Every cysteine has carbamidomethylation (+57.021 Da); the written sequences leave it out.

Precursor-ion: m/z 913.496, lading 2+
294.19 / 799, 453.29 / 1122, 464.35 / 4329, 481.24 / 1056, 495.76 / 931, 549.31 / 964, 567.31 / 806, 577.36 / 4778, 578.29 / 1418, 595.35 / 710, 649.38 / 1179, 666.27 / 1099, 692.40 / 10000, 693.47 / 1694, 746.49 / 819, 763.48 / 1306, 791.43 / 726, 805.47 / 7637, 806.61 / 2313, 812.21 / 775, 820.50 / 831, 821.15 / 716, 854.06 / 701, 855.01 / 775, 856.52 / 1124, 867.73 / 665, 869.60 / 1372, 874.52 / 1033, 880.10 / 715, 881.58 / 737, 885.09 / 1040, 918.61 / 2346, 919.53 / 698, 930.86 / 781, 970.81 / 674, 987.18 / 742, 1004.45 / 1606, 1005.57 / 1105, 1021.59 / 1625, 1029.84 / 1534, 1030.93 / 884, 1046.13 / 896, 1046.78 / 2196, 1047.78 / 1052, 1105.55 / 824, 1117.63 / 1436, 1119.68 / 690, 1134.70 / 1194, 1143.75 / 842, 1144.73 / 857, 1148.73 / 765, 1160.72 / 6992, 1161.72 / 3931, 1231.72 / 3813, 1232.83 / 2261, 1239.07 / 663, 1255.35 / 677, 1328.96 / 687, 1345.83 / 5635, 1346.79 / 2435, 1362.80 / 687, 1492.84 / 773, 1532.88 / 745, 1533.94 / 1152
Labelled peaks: [(294.19, "y2"), (464.35, "y4"), (692.40, "y6"), (805.47, "y7"), (918.61, "y8"), (1046.78, "y9"), (1160.72, "y10"), (1231.72, "y11"), (1345.83, "y12"), (1492.84, "y13"), (820.50, "y14++"), (481.24, "b4"), (595.35, "b5"), (666.27, "b6"), (1021.59, "b9"), (1134.70, "b10"), (1362.80, "b12"), (1532.88, "b14"), (1143.75, "y10-NH3"), (855.01, "y15-H2O++"), (649.38, "b6-NH3"), (763.48, "b7-NH3"), (1004.45, "b9-NH3"), (1117.63, "b10-NH3"), (453.29, "a4"), (567.31, "a5"), (577.36, "y5 or b5-H2O"), (693.47, "y6 M+1"), (806.61, "y7 M+1"), (919.53, "y8 M+1"), (1005.57, "b9-NH3 M+1"), (1047.78, "y9 M+1"), (1161.72, "y10 M+1"), (1232.83, "y11 M+1"), (1346.79, "y12 M+1")]
Shortlist: {"VSFFNANQIIDLGIFK": "very high, 99%"}
Modified residues: none | Theoretical neutral mass: 1824.9774 Da | Bonds covered: 11 of 15 | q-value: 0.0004 | Protein match: Tyrosine--tRNA ligase (tyrS, Q601Y5) | Species: Mesomycoplasma hyopneumoniae | Measured neutral mass: 1824.977 Da

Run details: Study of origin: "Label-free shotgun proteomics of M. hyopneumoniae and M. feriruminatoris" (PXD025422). The study covers Mesomycoplasma hyopneumoniae 232 and Mycoplasma feriruminatoris. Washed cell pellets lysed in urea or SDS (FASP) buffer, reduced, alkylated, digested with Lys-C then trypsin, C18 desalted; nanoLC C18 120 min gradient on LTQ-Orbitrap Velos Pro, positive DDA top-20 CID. The sample: strain: 232; material: cells; medium: Hayflick medium without glucose with 0.5% sodium pyruvate; time: 48 h growth. Enzyme: trypsin. Run on LTQ Orbitrap Velos, fragmented with CID. Fragment tolerance: 0.5 m/z.